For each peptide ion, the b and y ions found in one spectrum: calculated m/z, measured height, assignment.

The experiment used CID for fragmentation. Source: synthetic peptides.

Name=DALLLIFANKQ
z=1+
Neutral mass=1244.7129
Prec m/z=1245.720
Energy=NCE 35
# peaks
1130.693 [0.530] = y10
1099.651 [0.436] = b10
1059.656 [0.122] = y9
971.556 [0.350] = b9
946.572 [0.157] = y8
857.513 [1.000] = b8
833.488 [0.242] = y7
786.476 [0.719] = b7
720.404 [0.275] = y6
639.408 [0.831] = b6
607.320 [0.621] = y5
526.324 [0.870] = b5
460.251 [0.069] = y4
413.239 [0.294] = b4
389.214 [0.027] = y3

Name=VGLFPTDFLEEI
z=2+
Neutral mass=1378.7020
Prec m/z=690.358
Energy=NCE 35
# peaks
1280.641 [0.007] = y11
1248.615 [0.768] = b11
1119.572 [1.000] = b10
1110.535 [0.415] = y9
990.529 [0.335] = b9
963.467 [0.964] = y8
877.445 [0.210] = b8
866.414 [0.005] = y7
730.377 [0.483] = b7
650.340 [0.574] = y5
615.350 [0.088] = b6
514.302 [0.052] = b5
503.271 [0.144] = y4
417.250 [0.864] = b4
390.187 [0.219] = y3
270.181 [0.304] = b3
261.145 [0.219] = y2

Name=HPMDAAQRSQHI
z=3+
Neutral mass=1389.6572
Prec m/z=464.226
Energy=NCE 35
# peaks
1156.553 [0.001] = y10
1122.511 [0.003] = b10
1025.512 [0.004] = y9
994.452 [0.001] = b9
910.485 [0.008] = y8
839.448 [0.006] = y7
768.411 [0.007] = y6
751.319 [0.002] = b7
640.353 [0.017] = y5
630.289 [0.375] = b11++
627.306 [1.000] = y11++
623.261 [0.011] = b6
578.780 [0.133] = y10++
561.759 [0.246] = b10++
552.224 [0.006] = b5
513.260 [0.064] = y9++
497.730 [0.005] = b9++
484.251 [0.011] = y4
481.186 [0.048] = b4
455.746 [0.273] = y8++
397.219 [0.006] = y3
384.709 [0.011] = y6++
376.163 [0.006] = b7++
366.159 [0.011] = b3
320.680 [0.002] = y5++
312.134 [0.007] = b6++
276.615 [0.001] = b5++
269.161 [0.032] = y2
241.097 [0.001] = b4++
235.119 [0.090] = b2
199.113 [0.001] = y3++
183.583 [0.002] = b3++
132.102 [0.001] = y1

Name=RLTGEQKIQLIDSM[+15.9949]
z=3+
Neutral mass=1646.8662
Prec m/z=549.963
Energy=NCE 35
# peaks
1167.684 [0.001] = b10
1091.577 [0.001] = y9
1054.600 [0.001] = b9
963.518 [0.007] = y8
926.542 [0.010] = b8
835.423 [0.051] = y7
813.458 [0.034] = b7
746.390 [0.001] = y13++
741.917 [0.640] = b13++
722.339 [0.066] = y6
698.401 [0.892] = b12++
689.848 [0.041] = y12++
685.363 [0.158] = b6
639.324 [0.005] = y11++
594.280 [0.265] = y5
584.346 [1.000] = b10++
557.304 [0.081] = b5
482.263 [0.031] = y8++
481.196 [0.149] = y4
428.262 [0.040] = b4
371.240 [0.035] = b3
368.112 [0.692] = y3
343.185 [0.012] = b6++
279.156 [0.007] = b5++
270.192 [0.030] = b2
253.085 [0.194] = y2
214.634 [0.002] = b4++
186.124 [0.001] = b3++
166.053 [0.089] = y1

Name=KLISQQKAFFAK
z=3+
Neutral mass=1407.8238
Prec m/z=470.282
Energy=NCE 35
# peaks
1054.568 [0.019] = y9
1044.620 [0.001] = b9
967.536 [0.004] = y8
897.552 [0.007] = b8
839.477 [0.017] = y7
826.515 [0.009] = b7
711.419 [0.053] = y6
698.420 [0.037] = b6
640.872 [1.000] = y11++
631.866 [0.150] = b11++
596.348 [0.024] = b10++
584.330 [0.796] = y10++
583.324 [0.188] = y5
570.361 [0.035] = b5
527.788 [0.229] = y9++
522.814 [0.019] = b9++
512.287 [0.065] = y4
484.272 [0.013] = y8++
449.279 [0.021] = b8++
442.302 [0.018] = b4
420.242 [0.014] = y7++
413.761 [0.005] = b7++
365.218 [0.037] = y3
356.213 [0.033] = y6++
355.270 [0.054] = b3
292.166 [0.009] = y5++
285.684 [0.005] = b5++
242.186 [0.024] = b2
218.150 [0.025] = y2
183.113 [0.002] = y3++
147.113 [0.025] = y1

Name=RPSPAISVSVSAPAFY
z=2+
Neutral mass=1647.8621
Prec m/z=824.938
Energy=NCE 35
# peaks
1467.795 [0.003] = b15
1395.715 [0.010] = y14
1320.727 [0.071] = b14
1308.683 [0.010] = y13
1249.690 [0.002] = b13
1211.631 [0.001] = y12
1152.637 [1.000] = b12
1140.594 [0.006] = y11
1081.600 [0.125] = b11
1027.510 [0.055] = y10
994.568 [0.280] = b10
940.477 [0.012] = y9
895.500 [0.036] = b9
841.409 [0.038] = y8
808.468 [0.160] = b8
754.377 [0.028] = y7
734.401 [0.377] = b15++
709.399 [0.019] = b7
660.867 [0.072] = b14++
655.309 [0.092] = y6
625.349 [0.029] = b13++
622.367 [0.111] = b6
576.822 [0.019] = b12++
568.277 [0.148] = y5
541.304 [0.002] = b11++
509.283 [0.020] = b5
497.239 [0.557] = y4
448.253 [0.001] = b9++
438.246 [0.002] = b4
400.187 [0.005] = y3
341.193 [0.005] = b3
329.150 [0.111] = y2
254.161 [0.004] = b2

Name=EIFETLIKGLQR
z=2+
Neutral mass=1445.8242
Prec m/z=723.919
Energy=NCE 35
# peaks
1317.789 [0.001] = y11
1272.720 [0.027] = b11
1204.705 [0.145] = y10
1144.661 [0.026] = b10
1057.636 [0.170] = y9
1031.577 [0.027] = b9
974.556 [0.005] = b8
928.594 [0.432] = y8
846.461 [0.098] = b7
827.546 [0.372] = y7
733.377 [0.149] = b6
714.462 [0.437] = y6
659.398 [0.116] = y11++
636.864 [0.003] = b11++
620.293 [0.062] = b5
602.856 [0.999] = y10++
601.378 [0.823] = y5
572.834 [0.002] = b10++
529.322 [0.107] = y9++
519.245 [0.037] = b4
516.292 [0.001] = b9++
487.781 [0.001] = b8++
473.283 [1.000] = y4
390.202 [0.043] = b3